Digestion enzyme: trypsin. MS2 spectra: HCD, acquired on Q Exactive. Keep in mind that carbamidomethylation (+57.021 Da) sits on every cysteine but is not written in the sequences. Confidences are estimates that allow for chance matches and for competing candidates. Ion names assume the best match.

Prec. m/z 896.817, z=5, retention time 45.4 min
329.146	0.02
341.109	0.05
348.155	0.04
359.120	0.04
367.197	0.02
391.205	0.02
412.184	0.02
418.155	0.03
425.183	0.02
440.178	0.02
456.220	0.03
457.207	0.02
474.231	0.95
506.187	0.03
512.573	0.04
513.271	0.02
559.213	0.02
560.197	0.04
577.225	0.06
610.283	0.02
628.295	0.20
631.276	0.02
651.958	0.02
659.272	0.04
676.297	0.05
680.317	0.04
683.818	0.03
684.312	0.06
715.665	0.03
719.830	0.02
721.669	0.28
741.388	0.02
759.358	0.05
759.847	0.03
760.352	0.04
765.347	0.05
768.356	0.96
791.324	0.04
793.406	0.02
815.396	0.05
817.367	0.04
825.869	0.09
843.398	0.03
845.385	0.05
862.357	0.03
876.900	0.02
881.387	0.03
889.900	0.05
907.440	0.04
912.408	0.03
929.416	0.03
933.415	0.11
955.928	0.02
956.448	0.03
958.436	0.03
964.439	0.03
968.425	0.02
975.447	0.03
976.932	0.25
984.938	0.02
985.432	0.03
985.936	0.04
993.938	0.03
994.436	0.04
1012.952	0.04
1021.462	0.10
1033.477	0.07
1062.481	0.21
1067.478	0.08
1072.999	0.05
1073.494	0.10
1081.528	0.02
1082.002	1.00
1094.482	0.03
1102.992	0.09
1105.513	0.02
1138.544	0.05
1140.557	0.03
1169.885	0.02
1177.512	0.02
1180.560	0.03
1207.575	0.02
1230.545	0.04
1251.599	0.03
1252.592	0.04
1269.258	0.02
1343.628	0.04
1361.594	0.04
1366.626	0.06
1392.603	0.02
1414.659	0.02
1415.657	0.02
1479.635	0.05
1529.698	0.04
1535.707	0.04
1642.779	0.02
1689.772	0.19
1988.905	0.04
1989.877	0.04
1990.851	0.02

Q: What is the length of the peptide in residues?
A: 38 residues in total.

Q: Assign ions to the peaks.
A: 1082.002 = y19++; 768.356 = y13++; 474.231 = y4; 721.669 = y19+++; 976.932 = y17++; 628.295 = internal PLSSQD; 933.415 = y16++; 1021.462 = b17++; 1073.494 = y19-NH3++; 1102.992 = b18++; 825.869 = y14++; 1033.477 = y18++; 684.312 = y11++; 577.225 = b5; 1072.999 = y19-H2O++; 1138.544 = y20++; 759.358 = y20+++; 341.109 = internal END-H2O; 676.297 = b6; 889.900 = y15++; 560.197 = b5-NH3; 1012.952 = b17-NH3++; 817.367 = b14++; 512.573 = y13+++; 359.120 = internal END; 659.272 = b6-NH3; 348.155 = b3; 791.324 = b7; 1535.707 = y13; 1094.482 = b18-NH3++; 964.439 = b16++; 975.447 = b9; 862.357 = b8; 506.187 = internal FEND; 881.387 = y15-NH3++; 456.220 = y4-H2O; 418.155 = internal SSQD; 329.146 = internal NDV; 425.183 = internal FNY; 513.271 = internal PLSSQ; 457.207 = y4-NH3; 955.928 = b16-NH3++; 968.425 = y17-NH3++; 412.184 = internal QDPA; 1415.657 = b24++; 719.830 = y12++; 559.213 = b5-H2O

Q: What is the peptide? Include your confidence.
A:
  AFENDVDALCNLRDFFNYLPLSSQDPAPVRECHDPSDR | near certain